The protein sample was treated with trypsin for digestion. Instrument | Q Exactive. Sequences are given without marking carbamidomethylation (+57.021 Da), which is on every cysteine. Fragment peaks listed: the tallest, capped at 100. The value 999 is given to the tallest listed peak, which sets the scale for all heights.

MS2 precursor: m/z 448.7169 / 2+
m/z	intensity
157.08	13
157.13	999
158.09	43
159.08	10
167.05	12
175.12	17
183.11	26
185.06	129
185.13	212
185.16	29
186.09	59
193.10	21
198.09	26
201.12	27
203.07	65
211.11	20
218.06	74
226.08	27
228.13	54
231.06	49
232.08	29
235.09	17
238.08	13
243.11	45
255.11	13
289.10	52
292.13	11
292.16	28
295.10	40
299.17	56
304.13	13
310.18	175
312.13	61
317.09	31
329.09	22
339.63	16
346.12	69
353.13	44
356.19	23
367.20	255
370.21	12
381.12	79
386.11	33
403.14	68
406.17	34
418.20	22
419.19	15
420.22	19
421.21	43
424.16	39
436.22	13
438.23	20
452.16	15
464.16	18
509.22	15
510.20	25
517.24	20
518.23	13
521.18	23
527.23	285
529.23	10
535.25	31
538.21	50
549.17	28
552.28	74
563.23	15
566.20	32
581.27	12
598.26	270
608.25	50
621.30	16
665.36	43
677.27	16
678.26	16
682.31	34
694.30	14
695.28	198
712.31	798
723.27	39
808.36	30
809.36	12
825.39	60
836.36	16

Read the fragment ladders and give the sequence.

With m/z 448.7169 and charge 2+, the precursor has a neutral mass of 895.419 Da.

The y ladder begins at 19.018 (water plus a proton) and is read from the C-terminus:
y2 310.18: +291.16 = perhaps K + Y (order unknown)
y3 367.20: +57.02 = G
y4 527.23: +160.03 = C(+57.02)
y5 598.26: +71.03 = A
y6 712.31: +114.05 = N
y7 825.39: +113.08 = L/I
Mass difference, last y ion to MH+: 71.04 = A

b series (read from the N-terminus; start 1.007, a proton):
b2 185.13: +184.12 = perhaps A + L/I (order unknown)
b3 299.17: +114.04 = N
b4 370.21: +71.04 = A

From these steps alone: ALNACG[291.16 Da]. I and L are not distinguished.

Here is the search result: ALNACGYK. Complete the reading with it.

YK weighs 291.158, for the gap of 291.16.
The peptide's calculated mass is 895.422 Da.

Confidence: almost certain, 99%
Assigned peaks: 157.13 (a(2)); 712.31 (y(6)); 527.23 (y(4)); 598.26 (y(5)); 367.20 (y(3)); 185.13 (b(2)); 695.28 (y(6)-NH3); 310.18 (y(2)); 381.12 (internal-CGY); 218.06 (internal-CG); 346.12 (internal-NAC); 403.14 (internal-NACG); 825.39 (y(7)); 186.09 (internal-NA); 299.17 (b(3)); 228.13 (internal-LN); 289.10 (internal-ACG); 158.09 (internal-NA-CO); 808.36 (y(7)-NH3); 232.08 (internal-AC); 292.16 (y(2)-H2O); 510.20 (y(4)-NH3); 452.16 (internal-ACGY); 509.22 (y(4)-H2O); 370.21 (b(4))